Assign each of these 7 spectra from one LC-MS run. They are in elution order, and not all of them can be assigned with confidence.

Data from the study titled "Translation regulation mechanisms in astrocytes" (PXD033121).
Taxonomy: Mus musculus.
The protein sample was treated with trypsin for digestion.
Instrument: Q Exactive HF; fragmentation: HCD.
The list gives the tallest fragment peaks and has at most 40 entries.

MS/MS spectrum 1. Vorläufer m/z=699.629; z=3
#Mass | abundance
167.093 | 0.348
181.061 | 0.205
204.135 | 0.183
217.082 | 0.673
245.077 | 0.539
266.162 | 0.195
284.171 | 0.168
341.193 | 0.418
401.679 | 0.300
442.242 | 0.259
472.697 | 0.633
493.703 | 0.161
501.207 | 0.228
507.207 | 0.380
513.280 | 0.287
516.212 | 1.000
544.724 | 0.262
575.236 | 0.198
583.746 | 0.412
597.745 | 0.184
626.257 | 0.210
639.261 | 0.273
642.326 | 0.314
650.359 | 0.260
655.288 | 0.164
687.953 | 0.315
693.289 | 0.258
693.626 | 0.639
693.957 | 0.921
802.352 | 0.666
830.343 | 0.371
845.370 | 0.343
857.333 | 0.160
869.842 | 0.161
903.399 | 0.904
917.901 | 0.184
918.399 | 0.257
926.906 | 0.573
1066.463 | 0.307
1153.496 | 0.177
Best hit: no reliable match

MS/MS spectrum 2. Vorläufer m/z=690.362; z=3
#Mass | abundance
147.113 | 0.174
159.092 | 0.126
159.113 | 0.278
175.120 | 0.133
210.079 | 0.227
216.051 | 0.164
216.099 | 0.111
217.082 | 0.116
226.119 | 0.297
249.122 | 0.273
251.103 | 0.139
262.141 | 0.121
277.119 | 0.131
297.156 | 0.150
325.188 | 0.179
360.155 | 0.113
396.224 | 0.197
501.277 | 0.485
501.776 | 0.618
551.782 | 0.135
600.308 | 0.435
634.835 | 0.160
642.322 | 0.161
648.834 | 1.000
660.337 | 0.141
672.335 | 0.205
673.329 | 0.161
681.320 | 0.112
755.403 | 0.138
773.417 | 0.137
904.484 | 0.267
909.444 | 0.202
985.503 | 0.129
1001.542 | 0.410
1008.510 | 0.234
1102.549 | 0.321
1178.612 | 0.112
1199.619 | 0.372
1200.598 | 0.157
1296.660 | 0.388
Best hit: APQVYTIPPPK[+27.9949]EQMAKDK
Confidence in the match: outside chance, 20%
Next best: APQVYTIPPPKEQMAK[+27.9949]DK (outside chance, 10%)
Positional isomers that this scan does not fully resolve.
Fragment assignments for the leading candidate:
y1 147.11
int(PQ) 226.12
y2 262.14
b3 297.16
int(PQV) 325.19
b4 396.22
y9²⁺ 551.78
y10²⁺ 600.31
b6-H2O 642.32
y11²⁺ 648.83
b6 660.34
b7-H2O 755.40
b7 773.42
y9 1102.55
y10 1199.62
y11 1296.66

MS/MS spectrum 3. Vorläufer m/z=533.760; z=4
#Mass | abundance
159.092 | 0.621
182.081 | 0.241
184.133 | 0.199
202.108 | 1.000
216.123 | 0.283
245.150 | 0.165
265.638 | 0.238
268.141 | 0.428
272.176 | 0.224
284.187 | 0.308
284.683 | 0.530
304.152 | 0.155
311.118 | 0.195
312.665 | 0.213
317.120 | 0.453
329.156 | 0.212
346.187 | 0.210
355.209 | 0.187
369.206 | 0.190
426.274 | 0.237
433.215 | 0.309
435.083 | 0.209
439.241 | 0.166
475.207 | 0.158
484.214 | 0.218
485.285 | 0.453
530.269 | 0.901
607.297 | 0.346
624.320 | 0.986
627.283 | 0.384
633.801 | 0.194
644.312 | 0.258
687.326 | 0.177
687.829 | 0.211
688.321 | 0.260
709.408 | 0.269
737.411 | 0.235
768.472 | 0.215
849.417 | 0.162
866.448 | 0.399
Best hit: no peptide assigned

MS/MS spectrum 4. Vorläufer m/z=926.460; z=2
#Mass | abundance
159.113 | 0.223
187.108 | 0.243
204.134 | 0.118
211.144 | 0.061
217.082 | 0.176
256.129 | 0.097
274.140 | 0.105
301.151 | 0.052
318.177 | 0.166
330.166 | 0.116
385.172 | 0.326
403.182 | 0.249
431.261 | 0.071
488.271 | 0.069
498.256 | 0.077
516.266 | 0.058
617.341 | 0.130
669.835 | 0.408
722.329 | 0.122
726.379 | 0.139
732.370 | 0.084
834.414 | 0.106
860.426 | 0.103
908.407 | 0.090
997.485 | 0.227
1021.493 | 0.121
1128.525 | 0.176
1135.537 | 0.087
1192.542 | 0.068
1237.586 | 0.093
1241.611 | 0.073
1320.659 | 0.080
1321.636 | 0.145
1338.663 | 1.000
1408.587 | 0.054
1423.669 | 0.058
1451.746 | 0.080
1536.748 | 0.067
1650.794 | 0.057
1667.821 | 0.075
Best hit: no reliable match

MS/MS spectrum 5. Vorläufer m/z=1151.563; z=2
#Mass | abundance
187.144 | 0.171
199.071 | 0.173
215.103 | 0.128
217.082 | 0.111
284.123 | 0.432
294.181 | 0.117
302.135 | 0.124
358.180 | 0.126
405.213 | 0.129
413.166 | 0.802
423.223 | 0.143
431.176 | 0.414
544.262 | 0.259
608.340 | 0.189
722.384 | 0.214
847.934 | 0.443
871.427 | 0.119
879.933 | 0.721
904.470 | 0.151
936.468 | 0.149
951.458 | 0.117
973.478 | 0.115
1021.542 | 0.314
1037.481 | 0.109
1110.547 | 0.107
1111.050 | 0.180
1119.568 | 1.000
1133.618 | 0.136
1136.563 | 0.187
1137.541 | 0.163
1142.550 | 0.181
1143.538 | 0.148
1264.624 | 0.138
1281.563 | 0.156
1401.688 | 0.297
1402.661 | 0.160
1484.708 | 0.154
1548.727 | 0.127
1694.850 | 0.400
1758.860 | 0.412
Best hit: [+27.9949]-SVSELPIM[+15.9949]HQDWLNGKEFK
Confidence in the match: favoured, 70%
Next best: S[+27.9949]VSELPIM[+15.9949]HQDWLNGKEFK (outside chance, 15%)
Positional isomers that this scan does not fully resolve.
Fragment assignments for the leading candidate:
int(SE-H2O) 199.07
b2 215.10
int(SE) 217.08
b3-H2O 284.12
y2 294.18
b3 302.14
int(PIM[+15.9949]) 358.18
y3-H2O 405.21
b4-H2O 413.17
y3 423.22
b4 431.18
b5 544.26
y5 608.34
y6 722.38
y14-CH4SO²⁺ 847.93
y14-NH3²⁺ 871.43
y14²⁺ 879.93
y15-CH4SO²⁺ 904.47
y15²⁺ 936.47
y8 1021.54
parent-CH4SO²⁺ 1119.57
y9 1136.56
parent-H2O²⁺ 1142.55
y10 1264.62
b11 1281.56
y11 1401.69
y12 1548.73
y14 1758.86

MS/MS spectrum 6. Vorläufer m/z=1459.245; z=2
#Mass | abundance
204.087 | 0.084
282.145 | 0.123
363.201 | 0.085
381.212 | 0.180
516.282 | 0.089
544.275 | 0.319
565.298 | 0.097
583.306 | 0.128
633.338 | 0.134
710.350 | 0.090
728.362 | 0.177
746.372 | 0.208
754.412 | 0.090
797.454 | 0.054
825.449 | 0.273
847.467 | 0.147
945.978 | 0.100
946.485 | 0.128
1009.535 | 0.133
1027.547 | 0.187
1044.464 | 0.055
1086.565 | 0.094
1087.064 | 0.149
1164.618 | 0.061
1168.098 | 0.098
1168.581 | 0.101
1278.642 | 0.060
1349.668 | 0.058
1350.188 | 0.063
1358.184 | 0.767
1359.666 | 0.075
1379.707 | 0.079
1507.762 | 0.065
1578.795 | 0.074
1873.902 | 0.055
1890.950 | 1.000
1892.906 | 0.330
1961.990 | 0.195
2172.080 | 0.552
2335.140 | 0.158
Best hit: unknown

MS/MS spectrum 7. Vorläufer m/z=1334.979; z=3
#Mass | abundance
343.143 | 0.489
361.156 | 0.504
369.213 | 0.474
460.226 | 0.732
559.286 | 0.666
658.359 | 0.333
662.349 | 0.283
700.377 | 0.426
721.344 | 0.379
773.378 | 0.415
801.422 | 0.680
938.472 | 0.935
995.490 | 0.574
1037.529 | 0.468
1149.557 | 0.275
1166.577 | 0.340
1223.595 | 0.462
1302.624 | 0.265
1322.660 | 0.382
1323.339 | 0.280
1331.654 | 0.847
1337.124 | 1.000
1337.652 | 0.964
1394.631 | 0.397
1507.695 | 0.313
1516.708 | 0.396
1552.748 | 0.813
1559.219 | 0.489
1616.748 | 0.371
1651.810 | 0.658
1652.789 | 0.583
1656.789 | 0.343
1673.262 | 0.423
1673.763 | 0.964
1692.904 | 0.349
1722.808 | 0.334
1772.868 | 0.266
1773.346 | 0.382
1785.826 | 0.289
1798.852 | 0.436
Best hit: VTC[+57.0215]VVVDISKDDPEVQFSWFVD[+57.0215]DVEVHTAQTQPR
Confidence in the match: outside chance, 30%
Next best: VTC[+57.0215]VVVDISKDDPEVQFSWFVDD[+57.0215]VEVHTAQTQPR (outside chance, 30%); VTC[+57.0215]VVVDISKDDPEVQFSWFVDDVE[+57.0215]VHTAQTQPR (outside chance, 10%)
Positional isomers that this scan does not fully resolve.
Fragment assignments for the leading candidate:
b3-H2O 343.14
b3 361.16
b4 460.23
b5 559.29
b6 658.36
y6 700.38
b7 773.38
y7 801.42
y8 938.47
y9 1037.53
y10-NH3 1149.56
y10 1166.58
y20²⁺ 1223.60
b12 1331.65
y13 1552.75
y26²⁺ 1559.22
y14 1651.81
b15 1656.79
y28²⁺ 1673.26
y28²⁺+i 1673.76
y29²⁺ 1722.81
y15 1798.85